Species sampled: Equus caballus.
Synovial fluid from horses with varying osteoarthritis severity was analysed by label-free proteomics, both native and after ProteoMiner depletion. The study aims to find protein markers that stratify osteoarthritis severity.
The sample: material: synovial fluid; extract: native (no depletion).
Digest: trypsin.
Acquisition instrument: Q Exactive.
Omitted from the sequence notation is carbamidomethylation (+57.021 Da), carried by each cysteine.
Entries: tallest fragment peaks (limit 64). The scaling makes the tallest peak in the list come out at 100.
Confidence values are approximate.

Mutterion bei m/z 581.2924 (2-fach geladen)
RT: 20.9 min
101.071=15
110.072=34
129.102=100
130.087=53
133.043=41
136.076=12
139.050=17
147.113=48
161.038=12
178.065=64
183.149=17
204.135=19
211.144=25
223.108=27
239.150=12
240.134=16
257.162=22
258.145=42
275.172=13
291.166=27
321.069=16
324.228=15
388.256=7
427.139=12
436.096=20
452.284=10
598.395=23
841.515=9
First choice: CCDKPLLQK, almost certain
PTMs: only the fixed ones; Precursor mass error: +1.8 ppm; Intensity explained: 59%; Bonds covered: 6 of 8; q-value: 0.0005; Residues the ladder does not order: P5-L6
Ions assigned: 101.071 (imm. Q); 129.102 (y1-H2O+); 130.087 (y1-NH3+); 133.043 (a1+); 147.113 (y1+); 257.162 (y2-H2O+); 258.145 (y2-NH3+); 275.172 (y2+); 321.069 (b2+); 324.228 (internal-PLL); 388.256 (y3+); 436.096 (b3+); 452.284 (internal-PLLQ); 598.395 (y5+); 841.515 (y7+)